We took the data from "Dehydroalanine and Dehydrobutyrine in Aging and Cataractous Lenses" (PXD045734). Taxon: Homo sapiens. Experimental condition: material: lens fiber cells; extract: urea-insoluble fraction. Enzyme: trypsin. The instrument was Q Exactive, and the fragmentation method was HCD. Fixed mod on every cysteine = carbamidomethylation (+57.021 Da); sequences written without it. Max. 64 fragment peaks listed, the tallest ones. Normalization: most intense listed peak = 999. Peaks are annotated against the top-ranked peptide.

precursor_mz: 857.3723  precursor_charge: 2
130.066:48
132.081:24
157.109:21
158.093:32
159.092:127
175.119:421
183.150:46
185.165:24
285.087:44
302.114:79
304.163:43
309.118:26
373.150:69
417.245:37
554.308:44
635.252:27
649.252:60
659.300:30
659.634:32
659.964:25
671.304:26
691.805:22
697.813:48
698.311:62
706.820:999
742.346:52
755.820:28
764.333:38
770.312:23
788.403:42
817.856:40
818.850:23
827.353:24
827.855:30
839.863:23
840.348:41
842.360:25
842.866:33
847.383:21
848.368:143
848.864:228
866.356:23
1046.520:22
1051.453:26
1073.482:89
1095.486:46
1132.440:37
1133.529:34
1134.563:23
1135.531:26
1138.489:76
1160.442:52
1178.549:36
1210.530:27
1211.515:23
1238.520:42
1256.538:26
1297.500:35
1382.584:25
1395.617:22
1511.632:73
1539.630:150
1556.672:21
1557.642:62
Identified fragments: -
Top candidate: unknown